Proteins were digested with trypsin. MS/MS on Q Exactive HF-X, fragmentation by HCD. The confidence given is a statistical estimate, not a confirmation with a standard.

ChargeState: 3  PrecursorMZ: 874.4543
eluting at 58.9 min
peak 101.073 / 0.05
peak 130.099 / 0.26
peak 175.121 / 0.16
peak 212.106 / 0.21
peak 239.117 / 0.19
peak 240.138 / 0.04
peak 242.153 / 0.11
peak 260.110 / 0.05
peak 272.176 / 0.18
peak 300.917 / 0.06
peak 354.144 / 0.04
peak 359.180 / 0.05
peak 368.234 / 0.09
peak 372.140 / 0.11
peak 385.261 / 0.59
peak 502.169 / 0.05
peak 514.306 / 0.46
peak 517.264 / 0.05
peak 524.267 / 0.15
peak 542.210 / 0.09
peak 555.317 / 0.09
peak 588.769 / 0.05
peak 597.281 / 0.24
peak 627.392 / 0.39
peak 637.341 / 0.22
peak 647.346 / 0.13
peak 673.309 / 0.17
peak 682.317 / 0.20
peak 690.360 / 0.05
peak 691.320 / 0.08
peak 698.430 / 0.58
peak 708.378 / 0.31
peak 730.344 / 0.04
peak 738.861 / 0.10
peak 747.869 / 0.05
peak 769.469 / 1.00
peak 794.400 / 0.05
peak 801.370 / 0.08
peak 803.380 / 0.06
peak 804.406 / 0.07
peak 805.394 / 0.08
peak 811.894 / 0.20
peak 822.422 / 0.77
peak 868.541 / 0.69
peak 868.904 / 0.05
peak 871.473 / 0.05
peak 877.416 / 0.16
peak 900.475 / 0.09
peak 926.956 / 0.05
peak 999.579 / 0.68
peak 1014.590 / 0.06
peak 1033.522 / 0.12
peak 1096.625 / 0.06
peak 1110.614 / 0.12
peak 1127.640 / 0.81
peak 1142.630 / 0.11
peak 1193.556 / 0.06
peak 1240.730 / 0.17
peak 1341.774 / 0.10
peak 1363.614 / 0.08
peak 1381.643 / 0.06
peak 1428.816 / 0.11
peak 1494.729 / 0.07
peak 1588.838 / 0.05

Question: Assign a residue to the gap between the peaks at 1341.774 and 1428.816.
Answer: The spacing of 87.042 matches serine (S), whose residue mass is 87.032.

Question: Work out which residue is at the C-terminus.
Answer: R (arginine).

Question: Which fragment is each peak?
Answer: 175.12 y1+; 385.26 y3+; 514.31 y4+; 627.39 y5+; 698.43 y6+; 769.47 y7+; 868.54 y8+; 999.58 y9+; 1127.64 y10+; 1240.73 y11+; 1341.77 y12+; 1428.82 y13+; 1588.84 y14+; 900.48 y16++; 239.12 b2+; 354.14 b3+; 637.34 b6+; 708.38 b7+; 822.42 b8+; 1033.52 b10+; 517.26 b10++; 1193.56 b11+; 597.28 b11++; 1381.64 b13+; 691.32 b13++; 1494.73 b14+; 747.87 b14++; 811.89 b15++; 877.42 b16++; 926.96 b17++; 368.23 y3-NH3+; 1110.61 y10-NH3+; 555.32 y10-H2O++; 804.41 b8-H2O+; 805.39 b8-NH3+; 588.77 b11-NH3++; 1363.61 b13-H2O+; 682.32 b13-H2O++; 738.86 b14-H2O++; 803.38 b15-NH3++; 868.90 b16-NH3++; 212.11 internal NP; 242.15 internal IQ; 260.11 internal QM; 359.18 internal QMV; 372.14 internal PNC(cam); 673.31 internal PNC(cam)STI; 101.07 Q immonium

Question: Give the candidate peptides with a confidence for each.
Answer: THN(deam)GIIANPNC(cam)STIQMVAALEPIR (prob. 98%)

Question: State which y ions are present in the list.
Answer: y1, y3, y4, y5, y6, y7, y8, y9, y10, y11, y12, y13, y14 and y16.

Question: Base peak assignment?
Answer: m/z 769.469 is y7+: the last 7 residues (AALEPIR), charge 1+.

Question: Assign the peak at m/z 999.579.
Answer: The ion y9+ gives the peak at m/z 999.579; it corresponds to the last 9 residues (MVAALEPIR), charge 1+.